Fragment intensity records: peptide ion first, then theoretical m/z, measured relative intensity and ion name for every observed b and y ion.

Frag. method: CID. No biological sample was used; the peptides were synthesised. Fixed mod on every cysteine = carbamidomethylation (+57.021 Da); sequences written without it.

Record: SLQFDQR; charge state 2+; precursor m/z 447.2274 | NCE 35
175.119   4.0 (y_1+)
201.123   32.0 (b_2+)
303.178   29.0 (y_2+)
329.182   25.0 (b_3+)
347.169   94.0 (y_5++)
403.711   4.0 (y_6++)
418.204   17.0 (y_3+)
476.250   10.0 (b_4+)
565.273   88.0 (y_4+)
591.277   19.0 (b_5+)
693.331   100.0 (y_5+)
719.336   3.0 (b_6+)

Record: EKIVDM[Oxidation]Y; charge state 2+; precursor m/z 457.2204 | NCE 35
182.081   63.0 (y_1+)
258.145   4.0 (b_2+)
293.166   2.0 (b_5++)
329.117   22.0 (y_2+)
366.683   15.0 (b_6++)
371.229   4.0 (b_3+)
392.699   4.0 (y_6++)
444.144   100.0 (y_3+)
470.297   20.0 (b_4+)
543.212   22.0 (y_4+)
585.324   7.0 (b_5+)
656.296   37.0 (y_5+)
732.360   26.0 (b_6+)

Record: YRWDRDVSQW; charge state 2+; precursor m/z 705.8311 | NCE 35
205.097   3.8 (y_1+)
320.172   16.5 (b_2+)
333.156   2.5 (y_2+)
389.193   8.9 (b_5++)
446.707   75.9 (b_6++)
496.241   10.1 (b_7++)
506.251   8.9 (b_3+)
519.256   7.6 (y_4+)
539.757   6.3 (b_8++)
546.249   3.8 (y_8++)
603.786   49.4 (b_9++)
621.278   100.0 (b_4+)
624.299   5.1 (y_9++)
634.283   2.5 (y_5+)
777.379   8.9 (b_5+)
790.384   87.4 (y_6+)
892.406   12.7 (b_6+)
905.411   21.5 (y_7+)
1078.506   3.8 (b_8+)
1091.490   26.6 (y_8+)
1206.565   6.3 (b_9+)

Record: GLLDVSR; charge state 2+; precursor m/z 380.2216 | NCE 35
171.113   32.0 (b_2+)
175.119   2.0 (y_1+)
262.151   11.0 (y_2+)
284.197   22.0 (b_3+)
295.169   34.0 (y_5++)
351.711   2.0 (y_6++)
361.219   14.0 (y_3+)
399.224   8.0 (b_4+)
476.246   63.0 (y_4+)
498.292   8.0 (b_5+)
585.324   2.0 (b_6+)
589.330   100.0 (y_5+)

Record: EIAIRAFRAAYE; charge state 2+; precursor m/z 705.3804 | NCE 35
311.124   6.0 (y_2+)
314.171   2.0 (b_3+)
453.198   1.0 (y_4+)
479.285   10.0 (b_8++)
492.257   1.0 (y_8++)
514.804   4.0 (b_9++)
548.799   3.0 (y_9++)
550.322   8.0 (b_10++)
583.356   6.0 (b_5+)
584.317   5.0 (y_10++)
609.299   7.0 (y_5+)
631.854   26.0 (b_11++)
640.859   100.0 (y_11++)
654.393   5.0 (b_6+)
756.367   6.0 (y_6+)
801.462   3.0 (b_7+)
827.405   16.0 (y_7+)
983.506   2.0 (y_8+)